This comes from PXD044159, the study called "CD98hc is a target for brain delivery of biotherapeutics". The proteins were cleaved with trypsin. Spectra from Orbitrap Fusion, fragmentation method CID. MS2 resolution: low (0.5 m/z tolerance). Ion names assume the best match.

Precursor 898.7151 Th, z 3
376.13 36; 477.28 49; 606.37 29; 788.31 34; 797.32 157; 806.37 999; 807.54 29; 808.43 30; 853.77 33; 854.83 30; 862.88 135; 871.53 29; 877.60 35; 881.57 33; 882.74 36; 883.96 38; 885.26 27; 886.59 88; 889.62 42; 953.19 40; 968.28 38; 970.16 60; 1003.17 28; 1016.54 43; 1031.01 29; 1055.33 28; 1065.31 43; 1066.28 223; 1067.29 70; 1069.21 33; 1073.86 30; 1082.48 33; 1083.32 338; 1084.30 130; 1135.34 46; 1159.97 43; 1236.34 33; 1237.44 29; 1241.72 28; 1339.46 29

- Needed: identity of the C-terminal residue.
  K (lysine).

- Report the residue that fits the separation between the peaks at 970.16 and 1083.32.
  Observed 113.16, residue mass 113.08, matched to leucine or isoleucine (L/I).

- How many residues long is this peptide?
  21 amino acid residues.

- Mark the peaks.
  376.13 -> y1+ | 477.28 -> y2+ | 606.37 -> y3+ | 797.32 -> y13-H2O++ | 806.37 -> y13++ | 808.43 -> y5+ | 853.77 -> y14-H2O++ | 862.88 -> y14++ | 953.19 -> b7-NH3+ | 968.28 -> y6+ | 970.16 -> b7+ | 1016.54 -> y16++ | 1055.33 -> a8+ | 1066.28 -> b8-NH3+ | 1067.29 -> b8-NH3+ M+1 | 1073.86 -> y17++ | 1083.32 -> b8+ | 1084.30 -> b8+ M+1 | 1159.97 -> b20++ | 1339.46 -> y10-NH3+

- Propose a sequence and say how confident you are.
  #1 C[Carbamidomethyl]NLC[Carbamidomethyl]DC[Carbamidomethyl]FLPGTDATTC[Carbamidomethyl]DSETK[TMT6plex]	very strong, 99%

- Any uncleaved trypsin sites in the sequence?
  Missed cleavages: none.